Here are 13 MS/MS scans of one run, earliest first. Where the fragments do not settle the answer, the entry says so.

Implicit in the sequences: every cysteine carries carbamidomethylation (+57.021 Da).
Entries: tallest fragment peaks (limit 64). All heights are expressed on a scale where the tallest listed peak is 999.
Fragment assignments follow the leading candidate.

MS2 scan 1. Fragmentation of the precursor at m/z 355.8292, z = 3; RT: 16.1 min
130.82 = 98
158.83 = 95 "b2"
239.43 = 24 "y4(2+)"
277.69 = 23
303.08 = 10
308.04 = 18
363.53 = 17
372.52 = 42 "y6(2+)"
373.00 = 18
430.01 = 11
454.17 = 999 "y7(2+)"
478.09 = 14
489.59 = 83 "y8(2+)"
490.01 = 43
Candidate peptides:
1) SAYEHPQPH - confident
Chemical formula: C47H64N14O15
Specificity: one end was not made by the enzyme
Residues the ladder does not order: E4-H5, P6-H9

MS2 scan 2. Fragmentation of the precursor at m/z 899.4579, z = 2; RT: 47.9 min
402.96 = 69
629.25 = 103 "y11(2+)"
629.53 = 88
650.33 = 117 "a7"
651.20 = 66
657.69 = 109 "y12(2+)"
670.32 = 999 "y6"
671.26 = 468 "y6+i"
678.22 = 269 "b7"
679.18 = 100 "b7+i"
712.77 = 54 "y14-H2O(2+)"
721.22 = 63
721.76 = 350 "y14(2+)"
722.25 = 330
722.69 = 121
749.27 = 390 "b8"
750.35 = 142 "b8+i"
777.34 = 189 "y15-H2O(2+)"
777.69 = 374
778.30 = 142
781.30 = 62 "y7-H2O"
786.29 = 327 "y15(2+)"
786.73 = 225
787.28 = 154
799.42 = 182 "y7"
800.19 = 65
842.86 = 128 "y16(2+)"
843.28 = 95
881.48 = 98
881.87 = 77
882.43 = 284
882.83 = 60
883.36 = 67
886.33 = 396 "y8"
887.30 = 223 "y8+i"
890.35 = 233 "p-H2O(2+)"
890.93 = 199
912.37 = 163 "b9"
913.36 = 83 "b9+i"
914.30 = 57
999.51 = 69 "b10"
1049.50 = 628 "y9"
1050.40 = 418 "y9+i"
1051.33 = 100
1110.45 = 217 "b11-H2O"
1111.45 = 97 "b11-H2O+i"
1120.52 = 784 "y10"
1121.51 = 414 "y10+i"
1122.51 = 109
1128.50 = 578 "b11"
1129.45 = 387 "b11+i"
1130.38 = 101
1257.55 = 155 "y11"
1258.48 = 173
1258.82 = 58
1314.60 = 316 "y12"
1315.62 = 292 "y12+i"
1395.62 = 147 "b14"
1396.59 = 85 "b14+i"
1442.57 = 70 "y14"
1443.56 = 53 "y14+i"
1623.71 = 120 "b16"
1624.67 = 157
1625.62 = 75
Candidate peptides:
1) LIEGAGHAYSEPGILDR - confident
Chemical formula: C79H124N22O26
Specificity: one end was not made by the enzyme
Residues the ladder does not order: G4-A5, P12-I14, L15-D16

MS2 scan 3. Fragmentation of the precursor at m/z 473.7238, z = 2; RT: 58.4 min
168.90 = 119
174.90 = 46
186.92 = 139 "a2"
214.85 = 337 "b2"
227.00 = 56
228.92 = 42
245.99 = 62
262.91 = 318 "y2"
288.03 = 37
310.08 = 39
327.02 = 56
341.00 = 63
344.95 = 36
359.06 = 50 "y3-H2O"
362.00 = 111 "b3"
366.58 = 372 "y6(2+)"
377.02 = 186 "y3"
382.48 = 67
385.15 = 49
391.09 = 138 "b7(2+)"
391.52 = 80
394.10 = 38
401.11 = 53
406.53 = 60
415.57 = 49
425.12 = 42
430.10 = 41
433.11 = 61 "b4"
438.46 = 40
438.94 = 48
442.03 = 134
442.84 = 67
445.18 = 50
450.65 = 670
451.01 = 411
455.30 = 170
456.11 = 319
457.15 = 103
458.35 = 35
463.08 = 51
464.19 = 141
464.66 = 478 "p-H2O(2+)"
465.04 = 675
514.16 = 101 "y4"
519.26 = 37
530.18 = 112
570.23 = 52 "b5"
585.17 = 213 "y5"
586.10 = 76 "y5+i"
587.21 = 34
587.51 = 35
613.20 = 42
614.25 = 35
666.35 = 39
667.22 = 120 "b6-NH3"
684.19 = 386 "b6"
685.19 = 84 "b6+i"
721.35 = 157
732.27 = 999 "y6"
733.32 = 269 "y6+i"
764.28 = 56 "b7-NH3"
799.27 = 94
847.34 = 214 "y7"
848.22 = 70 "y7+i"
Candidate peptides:
1) VDFAHNPF - confident
Chemical formula: C45H59N11O12
Specificity: one end was not made by the enzyme
Residues the ladder does not order: none

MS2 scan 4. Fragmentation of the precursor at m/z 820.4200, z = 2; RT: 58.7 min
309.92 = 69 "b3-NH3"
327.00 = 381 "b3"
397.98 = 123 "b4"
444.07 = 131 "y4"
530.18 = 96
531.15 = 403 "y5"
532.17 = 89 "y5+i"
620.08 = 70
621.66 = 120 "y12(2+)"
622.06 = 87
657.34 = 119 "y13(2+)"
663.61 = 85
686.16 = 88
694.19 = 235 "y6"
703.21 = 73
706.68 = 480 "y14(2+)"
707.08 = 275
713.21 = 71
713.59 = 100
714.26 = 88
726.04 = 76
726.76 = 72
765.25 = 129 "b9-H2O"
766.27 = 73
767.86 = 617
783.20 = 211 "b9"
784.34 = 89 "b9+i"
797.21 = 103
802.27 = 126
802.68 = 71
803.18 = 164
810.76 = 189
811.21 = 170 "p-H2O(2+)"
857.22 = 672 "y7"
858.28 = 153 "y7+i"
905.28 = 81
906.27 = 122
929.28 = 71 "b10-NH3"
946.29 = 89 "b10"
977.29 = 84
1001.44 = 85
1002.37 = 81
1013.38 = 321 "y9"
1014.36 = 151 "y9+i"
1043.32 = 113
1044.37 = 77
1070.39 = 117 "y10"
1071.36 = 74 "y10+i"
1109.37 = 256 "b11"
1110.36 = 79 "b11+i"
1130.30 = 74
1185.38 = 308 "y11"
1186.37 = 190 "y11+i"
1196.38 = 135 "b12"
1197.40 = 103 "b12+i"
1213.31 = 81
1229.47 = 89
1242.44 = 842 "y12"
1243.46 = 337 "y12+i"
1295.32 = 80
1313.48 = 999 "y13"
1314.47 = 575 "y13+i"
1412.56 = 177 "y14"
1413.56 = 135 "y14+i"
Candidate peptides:
1) NLVAGN[+0.9840]GGVYYSPTVK - fairly confident
Chemical formula: C74H114N18O24
Residues the ladder does not order: N1-L2, G8-V9, P13-K16

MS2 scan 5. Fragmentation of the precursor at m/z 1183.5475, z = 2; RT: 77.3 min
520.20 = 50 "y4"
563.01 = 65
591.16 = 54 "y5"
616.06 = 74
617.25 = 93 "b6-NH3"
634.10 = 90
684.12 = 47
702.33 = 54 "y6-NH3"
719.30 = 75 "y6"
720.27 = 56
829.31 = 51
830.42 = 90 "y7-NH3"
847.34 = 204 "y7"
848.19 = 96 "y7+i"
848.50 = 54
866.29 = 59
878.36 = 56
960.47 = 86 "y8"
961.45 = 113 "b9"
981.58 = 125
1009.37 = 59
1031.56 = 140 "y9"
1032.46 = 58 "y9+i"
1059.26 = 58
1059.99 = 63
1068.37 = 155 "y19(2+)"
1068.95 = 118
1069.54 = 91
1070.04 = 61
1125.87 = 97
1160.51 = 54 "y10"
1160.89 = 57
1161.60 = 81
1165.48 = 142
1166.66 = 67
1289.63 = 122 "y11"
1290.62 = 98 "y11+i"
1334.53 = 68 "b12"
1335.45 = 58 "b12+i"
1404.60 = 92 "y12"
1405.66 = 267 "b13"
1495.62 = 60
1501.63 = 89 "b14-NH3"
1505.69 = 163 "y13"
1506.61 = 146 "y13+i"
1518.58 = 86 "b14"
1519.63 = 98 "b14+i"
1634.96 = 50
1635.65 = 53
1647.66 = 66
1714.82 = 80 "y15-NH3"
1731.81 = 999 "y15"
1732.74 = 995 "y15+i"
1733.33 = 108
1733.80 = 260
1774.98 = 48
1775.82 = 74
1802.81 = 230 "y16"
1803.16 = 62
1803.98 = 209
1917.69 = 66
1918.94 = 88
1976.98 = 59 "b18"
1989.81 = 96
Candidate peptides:
1) TQFADAPETDEEAIQQAMIEK as its M+1 isotope - confident
Chemical formula: C100H157N25O39S
Residues the ladder does not order: T1-Q2, F3-D5, P7-E8, I19-K21

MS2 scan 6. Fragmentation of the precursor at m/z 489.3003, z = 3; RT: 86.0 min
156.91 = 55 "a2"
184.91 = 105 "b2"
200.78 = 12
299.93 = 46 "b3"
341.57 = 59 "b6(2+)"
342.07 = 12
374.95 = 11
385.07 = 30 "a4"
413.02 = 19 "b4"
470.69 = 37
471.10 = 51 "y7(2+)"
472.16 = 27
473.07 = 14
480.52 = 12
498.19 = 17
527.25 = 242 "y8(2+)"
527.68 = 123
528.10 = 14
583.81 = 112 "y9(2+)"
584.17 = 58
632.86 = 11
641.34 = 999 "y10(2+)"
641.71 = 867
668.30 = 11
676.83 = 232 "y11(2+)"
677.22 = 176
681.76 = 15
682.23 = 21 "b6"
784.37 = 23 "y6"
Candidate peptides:
1) LADIIRPLLQWK - confident
Chemical formula: C70H116N18O16
Residues the ladder does not order: P7-K12

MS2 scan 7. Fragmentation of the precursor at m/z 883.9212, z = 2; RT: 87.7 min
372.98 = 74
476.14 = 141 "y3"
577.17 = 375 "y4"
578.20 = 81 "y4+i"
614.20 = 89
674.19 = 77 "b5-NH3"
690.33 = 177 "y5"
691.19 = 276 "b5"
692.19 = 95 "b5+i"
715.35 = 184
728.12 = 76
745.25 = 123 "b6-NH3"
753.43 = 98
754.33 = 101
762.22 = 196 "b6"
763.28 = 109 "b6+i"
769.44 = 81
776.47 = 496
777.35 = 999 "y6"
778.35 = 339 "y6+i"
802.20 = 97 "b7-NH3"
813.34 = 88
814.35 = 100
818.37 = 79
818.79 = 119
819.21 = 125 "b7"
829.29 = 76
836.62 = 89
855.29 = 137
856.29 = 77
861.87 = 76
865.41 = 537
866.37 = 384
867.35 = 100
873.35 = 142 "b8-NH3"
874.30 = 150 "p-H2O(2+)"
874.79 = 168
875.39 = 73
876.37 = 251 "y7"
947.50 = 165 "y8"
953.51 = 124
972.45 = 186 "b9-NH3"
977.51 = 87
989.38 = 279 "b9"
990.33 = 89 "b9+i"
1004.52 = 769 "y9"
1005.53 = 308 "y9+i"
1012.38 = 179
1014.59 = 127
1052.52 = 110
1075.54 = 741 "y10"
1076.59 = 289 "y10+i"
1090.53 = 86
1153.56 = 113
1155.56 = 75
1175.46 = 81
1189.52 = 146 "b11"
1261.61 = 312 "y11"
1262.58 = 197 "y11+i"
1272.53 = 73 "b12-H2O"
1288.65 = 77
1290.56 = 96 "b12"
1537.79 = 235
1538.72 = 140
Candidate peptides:
1) FNDQWAGAVSLTWDR as its M+1 isotope - confident
Chemical formula: C80H112N22O24
Residues the ladder does not order: F1-Q4, W13-R15

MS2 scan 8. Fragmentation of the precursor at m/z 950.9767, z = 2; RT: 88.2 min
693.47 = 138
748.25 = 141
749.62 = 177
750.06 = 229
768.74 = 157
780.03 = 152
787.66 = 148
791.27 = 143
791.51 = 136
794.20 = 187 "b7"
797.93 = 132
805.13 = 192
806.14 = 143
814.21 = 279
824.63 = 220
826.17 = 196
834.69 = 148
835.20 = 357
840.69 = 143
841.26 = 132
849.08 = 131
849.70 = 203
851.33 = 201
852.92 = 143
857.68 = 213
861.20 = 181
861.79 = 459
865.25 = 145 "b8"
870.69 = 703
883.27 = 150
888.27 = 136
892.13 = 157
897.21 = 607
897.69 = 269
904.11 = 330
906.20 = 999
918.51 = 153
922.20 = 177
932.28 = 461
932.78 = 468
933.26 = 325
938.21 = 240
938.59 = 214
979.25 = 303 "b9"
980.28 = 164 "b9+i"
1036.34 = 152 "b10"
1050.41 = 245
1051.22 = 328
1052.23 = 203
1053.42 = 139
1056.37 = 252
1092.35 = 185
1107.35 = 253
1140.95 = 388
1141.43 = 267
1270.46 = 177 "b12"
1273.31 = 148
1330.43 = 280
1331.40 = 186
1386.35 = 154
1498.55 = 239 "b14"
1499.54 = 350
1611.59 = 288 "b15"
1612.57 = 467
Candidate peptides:
1) TLAHELEANGYADIIGAAA as its M+1 isotope - fairly confident
Chemical formula: C83H130N22O29
Residues the ladder does not order: T1-E7, Y11-A12, D13-I14, G16-A19

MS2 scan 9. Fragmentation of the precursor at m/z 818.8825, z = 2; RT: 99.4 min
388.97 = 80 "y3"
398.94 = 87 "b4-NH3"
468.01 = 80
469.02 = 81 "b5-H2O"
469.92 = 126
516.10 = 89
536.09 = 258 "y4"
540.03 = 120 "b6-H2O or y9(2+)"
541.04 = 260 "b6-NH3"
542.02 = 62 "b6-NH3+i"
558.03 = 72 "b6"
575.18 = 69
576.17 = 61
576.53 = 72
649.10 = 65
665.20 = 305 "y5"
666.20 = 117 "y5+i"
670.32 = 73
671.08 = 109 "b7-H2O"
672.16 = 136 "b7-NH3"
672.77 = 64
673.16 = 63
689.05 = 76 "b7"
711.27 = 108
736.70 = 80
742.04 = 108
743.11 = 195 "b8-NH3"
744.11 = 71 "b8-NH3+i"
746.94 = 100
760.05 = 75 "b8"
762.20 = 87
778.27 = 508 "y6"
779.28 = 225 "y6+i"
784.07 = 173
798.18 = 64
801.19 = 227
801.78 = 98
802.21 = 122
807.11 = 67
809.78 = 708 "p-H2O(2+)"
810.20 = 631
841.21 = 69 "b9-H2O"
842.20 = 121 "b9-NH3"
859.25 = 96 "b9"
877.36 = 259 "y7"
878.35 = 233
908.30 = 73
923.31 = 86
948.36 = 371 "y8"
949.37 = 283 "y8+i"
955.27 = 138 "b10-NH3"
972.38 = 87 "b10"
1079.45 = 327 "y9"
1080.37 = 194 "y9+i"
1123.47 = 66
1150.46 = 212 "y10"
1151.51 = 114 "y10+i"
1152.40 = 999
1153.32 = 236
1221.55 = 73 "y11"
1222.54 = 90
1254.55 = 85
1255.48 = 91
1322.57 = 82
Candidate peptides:
1) QGDN[+0.9840]AAMAVIEFVDR - fairly confident
Chemical formula: C69H109N19O25S
Residues the ladder does not order: Q1-N4, V13-R15

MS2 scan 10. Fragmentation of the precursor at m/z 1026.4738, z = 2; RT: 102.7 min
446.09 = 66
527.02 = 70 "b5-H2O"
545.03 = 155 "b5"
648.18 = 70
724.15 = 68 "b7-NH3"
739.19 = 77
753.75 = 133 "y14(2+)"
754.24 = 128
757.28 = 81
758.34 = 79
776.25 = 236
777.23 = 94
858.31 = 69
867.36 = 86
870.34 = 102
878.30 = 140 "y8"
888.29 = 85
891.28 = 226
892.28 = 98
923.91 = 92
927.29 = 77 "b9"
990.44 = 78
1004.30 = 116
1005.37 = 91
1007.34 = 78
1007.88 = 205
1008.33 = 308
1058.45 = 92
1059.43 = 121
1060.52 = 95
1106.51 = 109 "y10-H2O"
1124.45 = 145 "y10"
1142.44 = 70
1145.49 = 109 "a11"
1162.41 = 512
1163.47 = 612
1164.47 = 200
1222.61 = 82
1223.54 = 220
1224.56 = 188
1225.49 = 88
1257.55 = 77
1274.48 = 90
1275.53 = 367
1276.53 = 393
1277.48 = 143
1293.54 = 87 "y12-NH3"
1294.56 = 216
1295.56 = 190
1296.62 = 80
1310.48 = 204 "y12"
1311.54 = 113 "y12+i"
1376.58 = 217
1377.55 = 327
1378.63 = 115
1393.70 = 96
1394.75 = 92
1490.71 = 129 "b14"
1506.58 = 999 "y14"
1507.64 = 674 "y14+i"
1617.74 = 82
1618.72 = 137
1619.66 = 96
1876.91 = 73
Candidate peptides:
1) DNTDVPVGEFVDAMDAEVK as its M+1 isotope - tentative

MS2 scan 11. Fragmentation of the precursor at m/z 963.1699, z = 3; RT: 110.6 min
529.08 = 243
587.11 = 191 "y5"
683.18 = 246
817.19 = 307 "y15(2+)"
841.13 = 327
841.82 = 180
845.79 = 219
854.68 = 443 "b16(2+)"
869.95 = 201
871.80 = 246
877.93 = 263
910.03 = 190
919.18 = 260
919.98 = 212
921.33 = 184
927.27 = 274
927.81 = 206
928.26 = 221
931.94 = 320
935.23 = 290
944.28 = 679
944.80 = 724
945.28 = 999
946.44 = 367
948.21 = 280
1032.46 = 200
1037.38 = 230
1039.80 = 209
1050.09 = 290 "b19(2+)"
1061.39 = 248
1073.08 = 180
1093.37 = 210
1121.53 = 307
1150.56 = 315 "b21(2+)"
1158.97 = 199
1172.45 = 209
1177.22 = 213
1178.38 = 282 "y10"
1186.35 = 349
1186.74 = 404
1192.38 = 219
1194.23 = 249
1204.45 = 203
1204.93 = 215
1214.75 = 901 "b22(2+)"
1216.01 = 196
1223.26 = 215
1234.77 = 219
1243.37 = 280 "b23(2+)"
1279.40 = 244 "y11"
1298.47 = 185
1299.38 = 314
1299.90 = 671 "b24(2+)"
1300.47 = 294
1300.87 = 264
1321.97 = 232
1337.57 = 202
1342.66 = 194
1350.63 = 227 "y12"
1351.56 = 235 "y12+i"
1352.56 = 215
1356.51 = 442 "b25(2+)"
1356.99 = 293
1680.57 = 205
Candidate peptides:
1) IREEVDPDANIILGATFDESLEGIIR as its M+2 isotope - confident
Chemical formula: C126H205N33O44
Residues the ladder does not order: I1-I11, I12-G14, F17-E19, S20-L21

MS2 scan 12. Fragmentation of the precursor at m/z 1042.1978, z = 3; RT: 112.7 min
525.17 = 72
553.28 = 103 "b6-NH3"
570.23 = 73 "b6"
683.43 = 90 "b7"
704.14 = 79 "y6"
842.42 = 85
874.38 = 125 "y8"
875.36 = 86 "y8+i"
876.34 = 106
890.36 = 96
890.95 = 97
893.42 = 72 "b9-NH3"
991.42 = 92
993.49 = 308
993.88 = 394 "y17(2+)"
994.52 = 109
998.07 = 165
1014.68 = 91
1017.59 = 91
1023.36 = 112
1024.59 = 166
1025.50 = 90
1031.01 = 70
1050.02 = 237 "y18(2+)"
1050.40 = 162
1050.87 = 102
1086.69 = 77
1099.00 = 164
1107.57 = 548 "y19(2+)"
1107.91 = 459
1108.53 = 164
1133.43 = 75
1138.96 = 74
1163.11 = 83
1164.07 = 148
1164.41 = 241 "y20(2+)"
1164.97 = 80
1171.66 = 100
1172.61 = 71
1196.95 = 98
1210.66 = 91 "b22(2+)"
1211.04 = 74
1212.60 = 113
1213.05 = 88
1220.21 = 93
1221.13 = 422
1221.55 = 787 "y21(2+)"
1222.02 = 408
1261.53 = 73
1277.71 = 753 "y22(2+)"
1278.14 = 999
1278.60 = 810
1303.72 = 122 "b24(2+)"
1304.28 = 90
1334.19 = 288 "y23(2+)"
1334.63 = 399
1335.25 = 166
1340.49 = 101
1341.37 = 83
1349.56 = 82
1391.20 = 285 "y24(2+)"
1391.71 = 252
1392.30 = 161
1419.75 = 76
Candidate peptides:
1) TGALNILNLDLPVEDWVKEEGIGEDDIR as its M+1 isotope - doubtful

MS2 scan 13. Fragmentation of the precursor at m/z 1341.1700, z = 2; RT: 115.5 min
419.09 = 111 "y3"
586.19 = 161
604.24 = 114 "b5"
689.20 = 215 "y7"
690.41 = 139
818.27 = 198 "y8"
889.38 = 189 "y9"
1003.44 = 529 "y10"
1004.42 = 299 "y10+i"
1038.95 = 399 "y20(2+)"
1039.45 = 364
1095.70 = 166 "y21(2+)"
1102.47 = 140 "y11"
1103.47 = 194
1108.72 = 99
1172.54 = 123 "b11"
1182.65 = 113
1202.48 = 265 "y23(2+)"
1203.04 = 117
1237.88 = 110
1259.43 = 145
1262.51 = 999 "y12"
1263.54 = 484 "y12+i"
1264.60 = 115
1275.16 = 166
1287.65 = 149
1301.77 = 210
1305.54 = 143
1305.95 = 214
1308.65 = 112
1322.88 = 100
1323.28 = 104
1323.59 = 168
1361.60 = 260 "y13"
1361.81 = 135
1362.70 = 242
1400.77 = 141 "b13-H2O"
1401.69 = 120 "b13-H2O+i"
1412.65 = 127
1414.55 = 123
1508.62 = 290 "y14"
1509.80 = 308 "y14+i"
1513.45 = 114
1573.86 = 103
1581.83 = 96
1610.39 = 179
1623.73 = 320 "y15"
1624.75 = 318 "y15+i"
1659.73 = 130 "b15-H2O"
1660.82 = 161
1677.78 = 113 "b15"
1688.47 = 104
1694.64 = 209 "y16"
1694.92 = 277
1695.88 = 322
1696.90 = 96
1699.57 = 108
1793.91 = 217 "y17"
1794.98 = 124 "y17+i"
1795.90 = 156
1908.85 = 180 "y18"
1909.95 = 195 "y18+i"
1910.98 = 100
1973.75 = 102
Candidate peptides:
1) YILTLPADVADFVCVNAEGGGVPFR as its M+1 isotope - leaning
2) YILTLPADVADFVCVN[+0.9840]AEGGGVPFR - doubtful

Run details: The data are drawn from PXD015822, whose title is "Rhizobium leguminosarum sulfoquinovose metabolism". The sample was taken from Rhizobium cf. leguminosarum. The study examines how Rhizobium leguminosarum metabolises sulfoquinovose by comparing whole-cell proteomes of cultures grown with and without sulfoquinovose. Five biological replicates per growth condition were analysed by label-free quantification. Experimental condition: material: whole cell lysate; treatment: sulfoquinovose. Digestion was done with trypsin. MS instrument: LTQ Orbitrap Elite | fragmentation: CID. MS2 resolution: low (0.5 m/z tolerance).